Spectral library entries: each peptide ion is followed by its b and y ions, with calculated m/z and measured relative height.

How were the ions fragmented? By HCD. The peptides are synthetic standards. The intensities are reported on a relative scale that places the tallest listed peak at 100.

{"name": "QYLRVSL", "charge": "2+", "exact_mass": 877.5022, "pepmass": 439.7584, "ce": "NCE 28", "mz_values": [132.102, 219.134, 292.129, 318.202, 374.211, 375.729, 474.303, 561.314, 587.388, 660.383, 747.415, 750.451], "intensity_values": [42, 37, 5, 2, 64, 2, 58, 4, 100, 6, 8, 32], "annotation": ["y(1)", "y(2)", "b(2)", "y(3)", "b(6)++", "y(6)++", "y(4)", "b(4)", "y(5)", "b(5)", "b(6)", "y(6)"]}

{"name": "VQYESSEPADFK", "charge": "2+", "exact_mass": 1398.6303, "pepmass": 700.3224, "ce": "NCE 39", "mz_values": [147.113, 228.134, 294.181, 391.198, 409.208, 480.245, 577.298, 706.341, 793.373, 880.405, 991.437, 1009.447, 1172.511], "intensity_values": [18, 62, 51, 7, 20, 8, 100, 4, 8, 17, 3, 6, 10], "annotation": ["y(1)", "b(2)", "y(2)", "b(3)", "y(3)", "y(4)", "y(5)", "y(6)", "y(7)", "y(8)", "b(9)", "y(9)", "y(10)"]}

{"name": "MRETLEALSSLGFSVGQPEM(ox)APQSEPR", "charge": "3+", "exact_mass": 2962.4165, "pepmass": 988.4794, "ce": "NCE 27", "mz_values": [175.119, 272.172, 357.182, 401.214, 416.205, 472.747, 488.246, 516.263, 579.266, 616.305, 631.323, 644.832, 713.358, 718.366, 721.341, 760.366, 761.882, 764.857, 784.395, 831.403, 839.927, 931.430, 944.487, 1031.519, 1060.473, 1118.551, 1157.526, 1231.635, 1238.596, 1285.584, 1288.657, 1342.606, 1435.725, 1441.674, 1522.757, 1528.706, 1621.825, 1678.847, 1732.796, 1806.906], "intensity_values": [11, 36, 4, 7, 3, 5, 9, 4, 67, 2, 5, 10, 37, 3, 2, 10, 5, 3, 15, 12, 3, 11, 25, 9, 4, 14, 100, 13, 2, 5, 15, 33, 10, 5, 5, 7, 7, 5, 4, 11], "annotation": ["y(1)", "y(2)", "y(6)++", "y(3)", "b(7)++", "b(8)++", "y(4)", "b(9)++", "y(10)++", "y(5)", "b(5)", "b(12)++", "y(6)", "b(13)++", "y(13)++", "b(6)", "b(14)++", "y(14)++", "y(7)", "b(7)", "b(16)++", "y(8)", "b(8)", "b(9)", "y(9)", "b(10)", "y(10)", "b(11)", "b(23)++", "y(11)", "b(12)", "y(12)", "b(13)", "y(13)", "b(14)", "y(14)", "b(15)", "b(16)", "y(16)", "b(17)"]}

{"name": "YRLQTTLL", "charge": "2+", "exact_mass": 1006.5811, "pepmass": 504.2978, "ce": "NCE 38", "mz_values": [132.102, 245.186, 281.161, 320.172, 433.256, 561.314, 662.362, 763.410, 876.494], "intensity_values": [100, 36, 7, 31, 21, 45, 30, 86, 26], "annotation": ["y(1)", "y(2)", "b(4)++", "b(2)", "b(3)", "b(4)", "b(5)", "b(6)", "b(7)"]}

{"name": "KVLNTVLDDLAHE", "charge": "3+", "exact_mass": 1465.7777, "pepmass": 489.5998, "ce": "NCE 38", "mz_values": [148.060, 228.171, 278.676, 285.119, 341.255, 356.156, 455.298, 469.241, 556.345, 584.267, 655.414, 699.294, 812.378], "intensity_values": [2, 3, 2, 100, 9, 28, 8, 10, 40, 14, 12, 23, 20], "annotation": ["y(1)", "b(2)", "b(5)++", "y(2)", "b(3)", "y(3)", "b(4)", "y(4)", "b(5)", "y(5)", "b(6)", "y(6)", "y(7)"]}

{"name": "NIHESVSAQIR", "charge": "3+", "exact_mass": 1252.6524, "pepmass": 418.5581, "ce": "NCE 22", "mz_values": [175.119, 208.634, 228.134, 244.153, 287.669, 288.203, 291.138, 340.672, 365.193, 384.188, 416.262, 419.706, 487.299, 494.236, 513.770, 570.312, 574.331, 581.268, 673.399, 680.336, 760.431, 767.368], "intensity_values": [6, 4, 2, 5, 23, 18, 5, 2, 3, 7, 53, 1, 43, 6, 8, 5, 100, 39, 2, 13, 2, 6], "annotation": ["y(1)", "y(3)++", "b(2)", "y(4)++", "y(5)++", "y(2)", "b(5)++", "b(6)++", "b(3)", "b(7)++", "y(3)", "b(8)++", "y(4)", "b(4)", "y(9)++", "y(10)++", "y(5)", "b(5)", "y(6)", "b(6)", "y(7)", "b(7)"]}

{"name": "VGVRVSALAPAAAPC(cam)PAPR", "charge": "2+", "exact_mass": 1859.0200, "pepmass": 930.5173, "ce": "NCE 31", "mz_values": [175.119, 272.172, 412.267, 440.262, 669.404, 697.345, 759.417, 768.382, 853.525, 1007.509, 1078.546, 1163.690, 1191.630, 1349.699, 1448.768], "intensity_values": [22, 10, 28, 25, 8, 26, 13, 10, 22, 100, 36, 39, 25, 12, 23], "annotation": ["y(1)", "y(2)", "b(4)", "y(4)", "b(7)", "y(6)", "b(16)++", "y(7)", "b(9)", "y(10)", "y(11)", "b(13)", "y(12)", "y(14)", "y(15)"]}

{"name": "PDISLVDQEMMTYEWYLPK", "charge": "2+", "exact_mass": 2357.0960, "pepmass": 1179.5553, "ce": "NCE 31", "mz_values": [147.113, 213.087, 244.166, 326.171, 357.250, 413.203, 520.313, 526.287, 625.356, 706.392, 740.383, 835.435, 868.441, 997.484, 998.498, 1099.546, 1230.586, 1361.627, 1490.669, 1618.728, 1733.755, 1832.823], "intensity_values": [12, 82, 100, 53, 28, 44, 17, 47, 32, 21, 28, 16, 4, 7, 17, 24, 16, 20, 12, 5, 19, 5], "annotation": ["y(1)", "b(2)", "y(2)", "b(3)", "y(3)", "b(4)", "y(4)", "b(5)", "b(6)", "y(5)", "b(7)", "y(6)", "b(8)", "b(9)", "y(7)", "y(8)", "y(9)", "y(10)", "y(11)", "y(12)", "y(13)", "y(14)"]}

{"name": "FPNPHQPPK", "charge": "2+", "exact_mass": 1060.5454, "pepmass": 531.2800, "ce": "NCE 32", "mz_values": [147.113, 244.166, 245.128, 303.672, 341.218, 352.198, 359.171, 361.174, 409.219, 457.746, 469.277, 593.283, 606.336, 703.389, 721.342, 817.432, 914.484], "intensity_values": [9, 26, 20, 14, 100, 22, 14, 6, 13, 90, 10, 6, 15, 80, 24, 22, 8], "annotation": ["y(1)", "y(2)", "b(2)", "y(5)++", "y(3)", "y(6)++", "b(3)", "b(6)++", "y(7)++", "y(8)++", "y(4)", "b(5)", "y(5)", "y(6)", "b(6)", "y(7)", "y(8)"]}

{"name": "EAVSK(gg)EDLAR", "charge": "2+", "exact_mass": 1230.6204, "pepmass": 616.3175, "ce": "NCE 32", "mz_values": [175.119, 201.087, 246.156, 300.155, 359.240, 423.227, 466.743, 474.267, 516.278, 551.796, 603.310, 629.325, 758.368, 845.448, 932.480, 1031.548], "intensity_values": [8, 37, 9, 5, 16, 10, 33, 19, 14, 2, 51, 2, 2, 26, 100, 24], "annotation": ["y(1)", "b(2)", "y(2)", "b(3)", "y(3)", "y(6)++", "y(7)++", "y(4)", "y(8)++", "y(9)++", "y(5)", "b(5)", "b(6)", "y(6)", "y(7)", "y(8)"]}